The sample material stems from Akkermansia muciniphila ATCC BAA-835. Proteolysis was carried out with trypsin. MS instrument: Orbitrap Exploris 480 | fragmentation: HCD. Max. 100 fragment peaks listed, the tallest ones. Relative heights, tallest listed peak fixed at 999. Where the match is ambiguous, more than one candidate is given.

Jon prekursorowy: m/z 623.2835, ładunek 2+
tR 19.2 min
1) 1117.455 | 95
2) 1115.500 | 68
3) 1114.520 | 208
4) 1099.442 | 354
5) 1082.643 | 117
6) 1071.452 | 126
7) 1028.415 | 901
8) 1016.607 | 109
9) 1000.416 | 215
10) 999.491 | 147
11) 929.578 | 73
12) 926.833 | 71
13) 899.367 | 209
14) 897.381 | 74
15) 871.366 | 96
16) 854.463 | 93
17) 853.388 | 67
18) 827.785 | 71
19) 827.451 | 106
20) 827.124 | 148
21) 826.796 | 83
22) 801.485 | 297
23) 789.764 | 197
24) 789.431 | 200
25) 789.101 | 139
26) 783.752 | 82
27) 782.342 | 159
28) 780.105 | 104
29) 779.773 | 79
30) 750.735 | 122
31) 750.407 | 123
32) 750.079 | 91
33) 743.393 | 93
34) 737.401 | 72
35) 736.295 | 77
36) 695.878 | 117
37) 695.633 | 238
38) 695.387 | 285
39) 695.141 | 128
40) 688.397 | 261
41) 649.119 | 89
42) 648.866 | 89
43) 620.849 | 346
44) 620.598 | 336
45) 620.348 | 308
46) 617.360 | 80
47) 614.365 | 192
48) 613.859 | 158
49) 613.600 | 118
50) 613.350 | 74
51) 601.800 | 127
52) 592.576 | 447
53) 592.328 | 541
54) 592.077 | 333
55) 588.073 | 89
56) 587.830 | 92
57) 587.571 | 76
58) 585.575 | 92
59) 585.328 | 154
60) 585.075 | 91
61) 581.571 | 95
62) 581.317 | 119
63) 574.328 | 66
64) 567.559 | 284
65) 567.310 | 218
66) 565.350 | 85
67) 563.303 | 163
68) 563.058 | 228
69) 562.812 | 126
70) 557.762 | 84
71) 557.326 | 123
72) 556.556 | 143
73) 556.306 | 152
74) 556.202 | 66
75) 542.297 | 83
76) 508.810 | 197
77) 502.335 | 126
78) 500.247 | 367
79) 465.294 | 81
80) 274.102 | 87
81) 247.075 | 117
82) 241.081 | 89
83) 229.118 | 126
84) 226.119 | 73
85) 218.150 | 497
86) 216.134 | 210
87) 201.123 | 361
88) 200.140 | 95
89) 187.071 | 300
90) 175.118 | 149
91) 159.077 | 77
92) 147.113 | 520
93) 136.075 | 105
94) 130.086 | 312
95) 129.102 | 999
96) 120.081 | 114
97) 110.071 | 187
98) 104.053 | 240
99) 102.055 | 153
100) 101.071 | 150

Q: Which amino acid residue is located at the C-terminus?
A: Lysine, symbol K.

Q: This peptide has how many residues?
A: 10 residues in total.

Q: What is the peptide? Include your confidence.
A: MDFDRAYEAK [99%]

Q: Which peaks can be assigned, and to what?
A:
y1: 147.11
y2: 218.15
y6: 737.40
y8: 999.49
y8^2: 500.25
y9: 1114.52
y9^2: 557.76
b2: 247.08
b7: 899.37
b8: 1028.42
b9: 1099.44
y1-H2O: 129.10
y1-NH3: 130.09
y2-H2O: 200.14
y2-NH3: 201.12
a8: 1000.42
a9: 1071.45
immonium E: 102.06
immonium M: 104.05
immonium F: 120.08
immonium Y: 136.08

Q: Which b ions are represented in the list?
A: b2, b7, b8 and b9.

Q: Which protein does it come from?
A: Type III restriction protein res subunit (Amuc_1522, B2ULF6), residues 881 to 890.

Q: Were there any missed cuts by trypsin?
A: Yes, 1: after R5.

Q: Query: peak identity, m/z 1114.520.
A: The peak at m/z 1114.520 belongs to y9, i.e. the last 9 residues (DFDRAYEAK), charge 1+.